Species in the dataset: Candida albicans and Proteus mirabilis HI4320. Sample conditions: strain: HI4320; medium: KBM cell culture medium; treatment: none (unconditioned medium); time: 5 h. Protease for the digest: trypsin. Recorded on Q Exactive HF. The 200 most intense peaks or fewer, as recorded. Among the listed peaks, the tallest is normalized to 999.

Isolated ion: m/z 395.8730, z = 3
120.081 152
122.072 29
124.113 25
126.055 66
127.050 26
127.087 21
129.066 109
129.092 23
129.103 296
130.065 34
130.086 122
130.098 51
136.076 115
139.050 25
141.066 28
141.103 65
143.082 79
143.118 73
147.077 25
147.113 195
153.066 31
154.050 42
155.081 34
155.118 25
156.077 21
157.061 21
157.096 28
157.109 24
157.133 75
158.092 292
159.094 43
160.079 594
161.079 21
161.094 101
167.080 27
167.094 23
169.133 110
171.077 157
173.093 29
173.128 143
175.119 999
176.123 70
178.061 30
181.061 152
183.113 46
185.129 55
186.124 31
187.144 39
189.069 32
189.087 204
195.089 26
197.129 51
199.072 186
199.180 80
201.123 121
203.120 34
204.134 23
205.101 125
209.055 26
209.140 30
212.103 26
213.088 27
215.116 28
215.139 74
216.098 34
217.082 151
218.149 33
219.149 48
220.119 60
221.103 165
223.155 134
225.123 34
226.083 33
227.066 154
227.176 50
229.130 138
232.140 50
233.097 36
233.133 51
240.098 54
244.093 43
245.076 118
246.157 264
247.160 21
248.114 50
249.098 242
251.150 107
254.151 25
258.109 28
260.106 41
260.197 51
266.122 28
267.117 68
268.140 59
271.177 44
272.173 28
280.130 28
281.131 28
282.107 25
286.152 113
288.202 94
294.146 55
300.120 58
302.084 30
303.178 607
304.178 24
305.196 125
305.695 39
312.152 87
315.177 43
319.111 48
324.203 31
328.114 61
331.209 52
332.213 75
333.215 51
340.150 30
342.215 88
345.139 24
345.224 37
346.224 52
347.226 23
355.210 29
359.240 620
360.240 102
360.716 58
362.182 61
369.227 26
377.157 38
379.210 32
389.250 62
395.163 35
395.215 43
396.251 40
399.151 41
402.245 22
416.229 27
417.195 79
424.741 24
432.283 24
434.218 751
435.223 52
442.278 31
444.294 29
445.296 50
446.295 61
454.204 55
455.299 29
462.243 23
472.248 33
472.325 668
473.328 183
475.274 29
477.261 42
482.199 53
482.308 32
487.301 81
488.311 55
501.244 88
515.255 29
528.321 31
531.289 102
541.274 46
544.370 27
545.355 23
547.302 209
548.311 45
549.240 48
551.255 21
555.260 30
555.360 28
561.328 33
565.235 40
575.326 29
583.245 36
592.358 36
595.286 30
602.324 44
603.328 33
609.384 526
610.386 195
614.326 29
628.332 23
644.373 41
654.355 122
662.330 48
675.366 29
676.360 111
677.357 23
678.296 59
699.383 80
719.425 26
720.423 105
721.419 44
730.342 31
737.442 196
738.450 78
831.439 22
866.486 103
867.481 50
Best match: MTSEQHILAR
Estimated confidence: 99%
Modifications: none
Formula: C49H84N16O16S
Mass error: -0.0 ppm
Backbone bonds with an ion: 8 of 9
Protein match: YqcC-like domain-containing protein (PMI2294, B4F2E2)
Protein positions: 1-10
Species: Proteus mirabilis
Observed mass: 1184.597 Da
Fragment assignments: 175.119 y1; 246.157 y2; 359.240 y3; 472.325 y4; 609.384 y5; 305.196 y5++; 737.442 y6; 369.227 y6++; 866.486 y7; 477.261 y8++; 233.097 b2; 157.109 y1-H2O; 158.092 y1-NH3; 229.130 y2-NH3; 342.215 y3-NH3; 455.299 y4-NH3; 592.358 y5-NH3; 720.423 y6-NH3; 360.716 y6-NH3++; 424.741 y7-H2O++; 205.101 a2; 345.139 internal-SEQ; 379.210 internal-QHI; 482.199 internal-SEQH; 159.094 y1-NH3 isotope; 176.123 y1 isotope; 247.160 y2 isotope; 305.695 y5++ isotope; 360.240 y3 isotope; 473.328 y4 isotope; 610.386 y5 isotope; 738.450 y6 isotope